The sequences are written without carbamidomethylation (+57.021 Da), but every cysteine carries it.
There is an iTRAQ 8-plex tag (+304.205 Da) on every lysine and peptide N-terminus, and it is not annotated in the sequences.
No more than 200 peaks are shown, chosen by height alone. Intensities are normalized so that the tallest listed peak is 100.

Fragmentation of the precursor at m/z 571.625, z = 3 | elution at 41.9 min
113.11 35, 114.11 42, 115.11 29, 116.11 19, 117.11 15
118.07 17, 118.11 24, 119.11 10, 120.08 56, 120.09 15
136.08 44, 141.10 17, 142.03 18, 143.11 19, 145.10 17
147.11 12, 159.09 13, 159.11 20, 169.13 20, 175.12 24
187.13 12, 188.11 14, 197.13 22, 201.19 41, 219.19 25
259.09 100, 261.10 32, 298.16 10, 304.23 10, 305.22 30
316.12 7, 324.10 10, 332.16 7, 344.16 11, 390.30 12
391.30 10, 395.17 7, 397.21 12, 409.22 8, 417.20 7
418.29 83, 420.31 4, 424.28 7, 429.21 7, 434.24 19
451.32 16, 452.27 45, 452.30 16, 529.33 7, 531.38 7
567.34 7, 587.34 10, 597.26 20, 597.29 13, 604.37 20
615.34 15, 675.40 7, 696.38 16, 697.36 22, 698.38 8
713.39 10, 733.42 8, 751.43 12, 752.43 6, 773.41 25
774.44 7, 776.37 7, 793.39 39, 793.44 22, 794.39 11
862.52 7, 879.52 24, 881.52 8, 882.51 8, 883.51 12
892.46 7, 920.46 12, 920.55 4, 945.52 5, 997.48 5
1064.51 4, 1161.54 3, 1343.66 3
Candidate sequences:
1) FYTGFPVYCVR (99%)
Elemental formula: C75[13C]7H117N18[15N]O19S; Bonds covered: 7 of 10; Neutral mass: 1711.853 Da; Order taken from the database: P6-V7, Y8-V10
Annotated peaks:
m/z 113.11: reporter
m/z 114.11: reporter
m/z 115.11: reporter
m/z 116.11: reporter
m/z 117.11: reporter
m/z 118.11: reporter
m/z 119.11: reporter
m/z 136.08: imm Y
m/z 175.12: y1
m/z 397.21: y6^2+
m/z 424.28: a1
m/z 452.27: b1
m/z 587.34: a2
m/z 597.29: y4
m/z 615.34: b2
m/z 698.38: b3-H2O
m/z 773.41: b4
m/z 776.37: y6-NH3
m/z 793.39: y6
m/z 794.39: y6 isotope
m/z 920.46: b5
m/z 997.48: y8

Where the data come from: Sample origin: Arachis hypogaea. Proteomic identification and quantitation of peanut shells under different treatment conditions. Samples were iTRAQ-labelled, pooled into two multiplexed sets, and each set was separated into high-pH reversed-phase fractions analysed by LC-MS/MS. The peptides result from digestion with trypsin. Which instrument? TripleTOF 5600.